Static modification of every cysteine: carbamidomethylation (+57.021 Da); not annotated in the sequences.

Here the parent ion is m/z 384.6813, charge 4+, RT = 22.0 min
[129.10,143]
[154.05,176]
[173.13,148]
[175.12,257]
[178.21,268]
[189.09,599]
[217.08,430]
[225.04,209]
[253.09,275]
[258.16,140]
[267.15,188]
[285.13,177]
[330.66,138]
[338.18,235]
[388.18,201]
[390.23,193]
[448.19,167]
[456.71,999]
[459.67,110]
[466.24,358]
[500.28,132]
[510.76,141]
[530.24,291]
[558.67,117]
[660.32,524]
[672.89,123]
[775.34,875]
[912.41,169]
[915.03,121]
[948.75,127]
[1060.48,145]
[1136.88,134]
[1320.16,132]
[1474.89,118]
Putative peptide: LSEFFHDGHQYR, 99%
Modifications: none | Formula: C70H94N20O20 | Theoretical neutral mass: 1534.6953 Da | Mass error: +0.5 ppm | Matched intensity: 68% | Protein: DoxX (MSMEI_2310, I7FB63) | Protein's organism: Mycolicibacterium smegmatis | Precursor neutral mass: 1534.696 Da
Explained peaks: 173.13 a2, 175.12 y1, 189.09 int(SE-CO), 217.08 int(SE), 253.09 int(HD), 285.13 int(FH), 330.66 y5^2, 338.18 y2, 388.18 y6^2, 448.19 y7-NH3^2, 456.71 y7^2, 466.24 y3, 530.24 y8^2, 660.32 y5, 775.34 y6, 912.41 y7

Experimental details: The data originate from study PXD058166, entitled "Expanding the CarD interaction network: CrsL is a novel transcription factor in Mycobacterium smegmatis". organism=Mycolicibacterium smegmatis. Conditions of this sample: material: cells; genotype: wild type (untagged); time: stationary phase (24 h); medium: Middlebrook 7H9 with 0.2% glycerol and 0.05% Tween 80; extract: anti-FLAG immunoprecipitation eluate. Enzymatic digestion was performed using trypsin. The instrument was Orbitrap Fusion Lumos, and the fragmentation method was HCD.